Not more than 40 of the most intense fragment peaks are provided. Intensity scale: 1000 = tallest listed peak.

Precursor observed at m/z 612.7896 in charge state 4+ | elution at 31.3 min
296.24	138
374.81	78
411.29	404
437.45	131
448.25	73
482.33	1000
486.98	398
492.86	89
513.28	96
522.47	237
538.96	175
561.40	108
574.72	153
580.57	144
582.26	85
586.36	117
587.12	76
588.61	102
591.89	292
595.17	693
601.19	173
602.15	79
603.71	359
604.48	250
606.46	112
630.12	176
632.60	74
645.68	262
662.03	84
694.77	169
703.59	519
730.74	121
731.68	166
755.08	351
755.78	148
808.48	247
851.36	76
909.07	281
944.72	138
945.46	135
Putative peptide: DAADDAKDVAADAADKASDAIDSVK
Reliability: high, 99%
Lower-ranked matches: none in contention
Bonds covered: 9 of 24
Observed mass: 2447.129 Da
Order taken from the database: D1-A2, A3-A6, K7-A10, A13-S18, D22-K25
Annotated peaks:
296.24	138 = unassigned
374.81	78 = unassigned
411.29	404 = unassigned
437.45	131 = unassigned
448.25	73 = y4
482.33	1000 = unassigned
486.98	398 = b10^2+
492.86	89 = unassigned
513.28	96 = unassigned
522.47	237 = b11^2+
538.96	175 = unassigned
561.40	108 = y5
574.72	153 = unassigned
580.57	144 = unassigned
582.26	85 = unassigned
586.36	117 = unassigned
587.12	76 = unassigned
588.61	102 = unassigned
591.89	292 = unassigned
595.17	693 = unassigned
601.19	173 = unassigned
602.15	79 = unassigned
603.71	359 = unassigned
604.48	250 = unassigned
606.46	112 = b13-H2O^2+ or b19^3+
630.12	176 = b20^3+
632.60	74 = y6
645.68	262 = y13^2+
662.03	84 = unassigned
694.77	169 = unassigned
703.59	519 = y14^2+
730.74	121 = unassigned
731.68	166 = unassigned
755.08	351 = y23^3+
755.78	148 = unassigned
808.48	247 = unassigned
851.36	76 = b18^2+
909.07	281 = b19^2+
944.72	138 = b20^2+
945.46	135 = y19^2+

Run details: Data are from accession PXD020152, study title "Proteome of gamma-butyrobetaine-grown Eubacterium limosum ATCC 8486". Source species: Eubacterium limosum. Sample details: strain: ATCC 8486; genome: CP019962.1; material: cells; treatment: gamma-butyrobetaine as growth substrate; dose: 50 mM; medium: defined anaerobic low salt medium. Cleaved with trypsin. MS instrument: Orbitrap Fusion. Expect fragment mass errors of up to 0.5 m/z.